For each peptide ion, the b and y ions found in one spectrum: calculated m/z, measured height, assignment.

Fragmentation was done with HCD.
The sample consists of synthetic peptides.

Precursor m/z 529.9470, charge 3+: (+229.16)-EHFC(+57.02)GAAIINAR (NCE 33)
175.119, 0.09 "y1+"
246.156, 0.04 "y2+"
248.639, 0.19 "b2++"
293.687, 0.02 "y5++"
322.174, 0.19 "b3++"
359.213, 0.16 "b1+"
360.199, 0.16 "y3+"
402.189, 0.34 "b4++"
430.700, 0.76 "b5++"
466.218, 0.66 "b6++"
473.283, 0.52 "y4+"
496.272, 1.00 "b2+"
501.737, 0.41 "b7++"
546.785, 0.01 "y10++"
558.279, 0.03 "b8++"
586.367, 0.38 "y5+"
643.340, 0.21 "b3+"
657.404, 0.45 "y6+"
728.441, 0.15 "y7+"
785.463, 0.45 "y8+"
803.371, 0.01 "b4+"
860.392, 0.02 "b5+"
931.429, 0.02 "b6+"
945.493, 0.18 "y9+"
1002.466, 0.03 "b7+"
1092.562, 0.01 "y10+"

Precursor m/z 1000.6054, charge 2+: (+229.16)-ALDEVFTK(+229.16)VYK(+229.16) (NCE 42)
301.207, 0.67 "b1+"
376.276, 0.37 "y1+"
414.291, 0.26 "b2+"
529.318, 1.00 "b3+"
539.339, 0.37 "y2+"
622.394, 0.03 "y6++"
638.407, 0.21 "y3+"
658.361, 0.76 "b4+"
671.929, 0.02 "y7++"
681.905, 0.07 "b8++"
731.440, 0.02 "b9++"
736.450, 0.03 "y8++"
757.429, 0.36 "b5+"
904.498, 0.19 "b6+"
995.665, 0.09 "y4+"
1005.545, 0.08 "b7+"
1096.713, 0.09 "y5+"
1243.781, 0.08 "y6+"
1342.850, 0.03 "y7+"
1362.803, 0.05 "b8+"
1461.872, 0.03 "b9+"
1471.892, 0.03 "y8+"

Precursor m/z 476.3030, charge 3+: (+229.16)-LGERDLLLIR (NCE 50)
175.119, 1.00 "y1+"
288.203, 0.15 "y2+"
343.213, 0.09 "b4++"
343.254, 0.27 "b1+"
400.276, 0.27 "b2+"
400.727, 0.90 "b5++"
401.287, 0.24 "y3+"
457.269, 0.10 "b6++"
513.811, 0.04 "b7++"
514.371, 0.15 "y4+"
529.318, 0.26 "b3+"
542.827, 0.02 "y9++"
627.455, 0.17 "y5+"
742.482, 0.08 "y6+"
800.446, 0.04 "b5+"
913.530, 0.02 "b6+"